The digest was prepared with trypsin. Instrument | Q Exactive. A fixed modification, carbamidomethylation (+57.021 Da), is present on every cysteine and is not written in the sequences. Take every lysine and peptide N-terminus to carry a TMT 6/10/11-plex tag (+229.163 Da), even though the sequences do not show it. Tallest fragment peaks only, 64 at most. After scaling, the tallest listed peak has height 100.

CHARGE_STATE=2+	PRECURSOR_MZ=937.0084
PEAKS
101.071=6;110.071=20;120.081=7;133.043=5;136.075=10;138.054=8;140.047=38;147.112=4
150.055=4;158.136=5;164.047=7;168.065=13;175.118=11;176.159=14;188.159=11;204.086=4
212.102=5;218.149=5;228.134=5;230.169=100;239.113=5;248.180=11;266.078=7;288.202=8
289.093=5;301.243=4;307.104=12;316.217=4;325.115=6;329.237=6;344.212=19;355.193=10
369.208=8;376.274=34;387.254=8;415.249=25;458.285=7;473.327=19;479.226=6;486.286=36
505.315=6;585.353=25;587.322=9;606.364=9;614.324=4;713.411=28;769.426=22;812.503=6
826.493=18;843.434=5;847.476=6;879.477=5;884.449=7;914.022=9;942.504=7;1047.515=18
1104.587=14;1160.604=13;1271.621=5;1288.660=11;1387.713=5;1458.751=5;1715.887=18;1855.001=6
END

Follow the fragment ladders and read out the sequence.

Precursor (2+) at m/z 937.0084: neutral mass 1872.002 Da.

The y series is read from the C-terminus and starts from water plus a proton (19.018):
y1 376.274: +357.256 = K(+229.16)
y2 505.315: +129.041 = E
y3 606.364: +101.049 = T
y4 769.426: +163.062 = Y
y5 884.449: +115.023 = D
y6 1047.515: +163.066 = Y
y7 1160.604: +113.089 = L/I
y8 1288.660: +128.056 = Q
y9 1387.713: +99.053 = V
y10 1458.751: +71.038 = A
Delta (MH+ - last y): 414.26 = possibly A + N, or G + Q, after taking off the terminal +229.16 (order not shown)

Beginning at a proton (1.007), read the b ions from the N-terminus:
b1 344.212: +343.205 = N with the terminal +229.16
b2 415.249: +71.037 = A
b3 486.286: +71.037 = A
b4 585.353: +99.067 = V
b5 713.411: +128.058 = Q
b6 826.493: +113.082 = L/I
b8 1104.587: +278.094 = possibly D + Y, or F + M, or M + M(+15.99) (order not shown)

Match: NAAVQIYDYTEK, calculated mass 1872.003 Da. Note that the steps do not separate L from I.

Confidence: high
Peak labels:
  101.071 Imm-Q
  136.075 Imm-Y
  228.134 int VQ
  230.169 tag ion
  316.217 a1+
  344.212 b1+
  376.274 y1+
  387.254 a2+
  415.249 b2+
  486.286 b3+
  505.315 y2+
  585.353 b4+
  606.364 y3+
  713.411 b5+
  769.426 y4+
  826.493 b6+
  884.449 y5+
  1047.515 y6+
  1104.587 b8+
  1160.604 y7+
  1271.621 y8-NH3+
  1288.660 y8+
  1387.713 y9+
  1458.751 y10+